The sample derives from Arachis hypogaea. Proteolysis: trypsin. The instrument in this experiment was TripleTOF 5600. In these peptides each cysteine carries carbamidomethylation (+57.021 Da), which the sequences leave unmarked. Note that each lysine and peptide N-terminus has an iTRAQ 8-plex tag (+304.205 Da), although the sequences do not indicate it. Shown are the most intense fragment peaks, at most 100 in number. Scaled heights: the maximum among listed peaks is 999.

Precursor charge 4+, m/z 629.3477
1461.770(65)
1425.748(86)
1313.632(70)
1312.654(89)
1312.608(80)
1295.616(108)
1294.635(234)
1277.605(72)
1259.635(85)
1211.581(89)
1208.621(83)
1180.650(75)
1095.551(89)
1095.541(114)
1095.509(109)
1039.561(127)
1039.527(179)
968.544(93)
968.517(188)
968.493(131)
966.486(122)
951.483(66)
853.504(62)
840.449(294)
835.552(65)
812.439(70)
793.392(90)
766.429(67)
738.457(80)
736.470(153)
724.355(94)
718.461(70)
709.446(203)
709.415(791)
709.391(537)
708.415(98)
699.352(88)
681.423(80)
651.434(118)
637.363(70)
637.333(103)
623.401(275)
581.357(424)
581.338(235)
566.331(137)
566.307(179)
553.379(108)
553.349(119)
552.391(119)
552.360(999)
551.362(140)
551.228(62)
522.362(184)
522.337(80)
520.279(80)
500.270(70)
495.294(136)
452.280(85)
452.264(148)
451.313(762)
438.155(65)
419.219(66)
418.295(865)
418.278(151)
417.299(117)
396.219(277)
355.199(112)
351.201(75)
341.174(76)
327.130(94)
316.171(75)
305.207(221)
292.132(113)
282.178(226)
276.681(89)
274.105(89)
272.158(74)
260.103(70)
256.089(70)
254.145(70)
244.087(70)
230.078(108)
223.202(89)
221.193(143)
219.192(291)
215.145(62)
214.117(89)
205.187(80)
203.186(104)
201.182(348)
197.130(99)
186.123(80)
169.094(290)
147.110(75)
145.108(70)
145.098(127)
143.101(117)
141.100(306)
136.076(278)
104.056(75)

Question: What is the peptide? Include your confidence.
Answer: FNAQSNELSAITVVLTAK
Certainty: secure
Runners-up: -

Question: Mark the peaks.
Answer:
451.313: y(1)
623.401: y(3)
305.207: tag ion
522.362: y(2)
736.470: y(4)
418.278: y(5)(2+)
566.331: b(2)
966.486: b(6)
1095.541: b(7)
1295.616: b(9)
452.280: b(1)
1208.621: b(8)
1277.605: b(9)-H2O
637.363: b(3)
718.461: y(4)-H2O
1461.770: b(11)-H2O
835.552: y(5)

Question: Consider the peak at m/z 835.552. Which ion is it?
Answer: m/z 835.552 represents y(5), namely the last 5 residues (VLTAK), charge 1+.

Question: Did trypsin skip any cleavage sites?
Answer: It has none.

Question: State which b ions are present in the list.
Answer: b1, b2, b3, b6, b7, b8 and b9.

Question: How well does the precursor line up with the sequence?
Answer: The calculated m/z equals 629.3651; accordingly, the error equals -27.7 ppm.